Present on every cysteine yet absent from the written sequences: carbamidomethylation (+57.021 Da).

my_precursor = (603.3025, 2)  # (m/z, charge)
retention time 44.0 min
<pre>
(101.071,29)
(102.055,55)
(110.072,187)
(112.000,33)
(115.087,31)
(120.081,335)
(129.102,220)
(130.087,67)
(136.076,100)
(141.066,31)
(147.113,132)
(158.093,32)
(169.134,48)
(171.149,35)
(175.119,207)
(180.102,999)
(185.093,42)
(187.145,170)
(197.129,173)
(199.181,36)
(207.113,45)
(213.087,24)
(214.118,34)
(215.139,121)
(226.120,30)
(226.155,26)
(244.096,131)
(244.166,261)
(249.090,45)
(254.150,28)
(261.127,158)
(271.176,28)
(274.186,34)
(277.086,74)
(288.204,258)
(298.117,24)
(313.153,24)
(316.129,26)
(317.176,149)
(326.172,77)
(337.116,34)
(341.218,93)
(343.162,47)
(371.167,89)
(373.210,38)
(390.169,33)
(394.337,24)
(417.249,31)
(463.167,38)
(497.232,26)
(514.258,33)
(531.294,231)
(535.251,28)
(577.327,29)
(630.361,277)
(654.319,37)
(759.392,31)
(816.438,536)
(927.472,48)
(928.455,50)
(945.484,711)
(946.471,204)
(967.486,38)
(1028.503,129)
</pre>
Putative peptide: IM(+15.99)EWVNEIR (99%)
Mods: oxidation on M2 | Precursor error: -0.5 ppm | Bonds covered: 7 of 8 | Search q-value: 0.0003 | Residues whose order the peaks leave open: I1-M2
Ion assignments: 175.119 -> y1, 288.204 -> y2, 417.249 -> y3, 531.294 -> y4, 630.361 -> y5, 816.438 -> y6, 945.484 -> y7, 261.127 -> b2, 390.169 -> b3, 158.093 -> y1-NH3, 271.176 -> y2-NH3, 514.258 -> y4-NH3, 927.472 -> y7-H2O, 928.455 -> y7-NH3, 197.129 -> b2-CH4SO, 326.172 -> b3-CH4SO, 967.486 -> b8-CH4SO, 343.162 -> int VNE, 463.167 -> int M(+15.99)EW, 102.055 -> immonium E

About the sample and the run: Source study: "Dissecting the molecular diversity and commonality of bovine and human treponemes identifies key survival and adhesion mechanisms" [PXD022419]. Sample details: organism: Treponema pedis; material: cell pellet. For digestion, trypsin was used. MS/MS acquired on Q Exactive.